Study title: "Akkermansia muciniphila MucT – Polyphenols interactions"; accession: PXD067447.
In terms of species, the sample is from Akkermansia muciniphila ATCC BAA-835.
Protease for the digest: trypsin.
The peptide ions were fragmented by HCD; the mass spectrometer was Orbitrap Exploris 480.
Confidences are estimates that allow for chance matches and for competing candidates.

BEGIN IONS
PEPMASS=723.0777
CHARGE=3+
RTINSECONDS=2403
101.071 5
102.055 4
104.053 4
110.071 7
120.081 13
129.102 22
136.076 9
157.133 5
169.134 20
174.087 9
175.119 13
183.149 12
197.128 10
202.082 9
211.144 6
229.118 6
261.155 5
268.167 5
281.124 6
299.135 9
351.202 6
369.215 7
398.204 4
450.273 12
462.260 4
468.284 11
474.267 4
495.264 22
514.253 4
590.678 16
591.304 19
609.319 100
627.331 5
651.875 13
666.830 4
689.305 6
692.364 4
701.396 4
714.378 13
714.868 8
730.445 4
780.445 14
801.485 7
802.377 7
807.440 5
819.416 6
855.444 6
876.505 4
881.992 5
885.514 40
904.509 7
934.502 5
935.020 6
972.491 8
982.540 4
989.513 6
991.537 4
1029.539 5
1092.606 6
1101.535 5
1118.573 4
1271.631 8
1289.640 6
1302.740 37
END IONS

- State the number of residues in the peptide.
  21 amino acid residues.

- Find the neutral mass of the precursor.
  2166.211 Da, the result of (m/z minus 1.00728) times 3.

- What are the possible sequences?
  * NSPVPIGTVPIYQALEKVGGK (high, 99%)

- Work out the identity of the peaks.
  {"y_17++": 885.514, "y_12+": 1302.740, "y_1-H2O+": 129.102, "y_15++": 780.445, "y_12++": 651.875, "int. PIGTV": 468.284, "a_2+": 174.087, "b_3+": 299.135, "Imm-Y": 136.076, "b_2+": 202.082, "int. PIGT": 369.215, "y_8+": 801.485, "b_17++": 904.509, "y_10+": 1092.606, "b_3-H2O+": 281.124, "Imm-Q": 101.071, "int. PIG": 268.167, "y_3+": 261.155, "y_17-H2O++": 876.505, "b_4+": 398.204, "b_19++": 982.540, "y_7+": 730.445, "Imm-E": 102.055}
Apparently also in the isolation window: LDVEGILDEMRR/2 at m/z 723.38, with y_1+ 175.119, b_2+ 229.118, y_3+ 462.260, b_5+ 514.253, y_4+ 591.304, b_6+ 627.331, y_6+ 819.416, b_8+ 855.444, b_11+ 1271.631